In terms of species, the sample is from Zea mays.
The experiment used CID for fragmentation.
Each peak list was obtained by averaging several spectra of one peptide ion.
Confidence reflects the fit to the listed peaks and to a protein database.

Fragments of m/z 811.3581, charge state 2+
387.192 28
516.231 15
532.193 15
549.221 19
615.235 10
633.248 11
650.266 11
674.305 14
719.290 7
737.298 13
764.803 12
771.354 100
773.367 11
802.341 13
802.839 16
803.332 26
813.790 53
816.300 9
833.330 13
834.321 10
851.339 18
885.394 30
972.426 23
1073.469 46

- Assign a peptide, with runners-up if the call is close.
  - GTENFTSNPSAEPDR - 0.99

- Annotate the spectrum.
  387.192 [y(3)], 516.231 [y(4)], 674.305 [y(6)], 771.354 [y(7)], 885.394 [y(8)], 972.426 [y(9)], 1073.469 [y(10)], 549.221 [b(5)], 650.266 [b(6)], 737.298 [b(7)], 851.339 [b(8)], 532.193 [b(5)-NH3], 633.248 [b(6)-NH3], 719.290 [b(7)-H2O], 833.330 [b(8)-H2O], 834.321 [b(8)-NH3], 802.341 [precursor-H2O(2+)], 802.839 [precursor-NH3(2+)], 803.332 [precursor-NH3(2+) iso1]

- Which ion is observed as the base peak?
  m/z 771.354 is assigned as y(7), that is, the last 7 residues (PSAEPDR), charge 1+.

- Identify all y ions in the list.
  y3, y4, y6, y7, y8, y9 and y10.

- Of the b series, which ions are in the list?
  b5, b6, b7 and b8.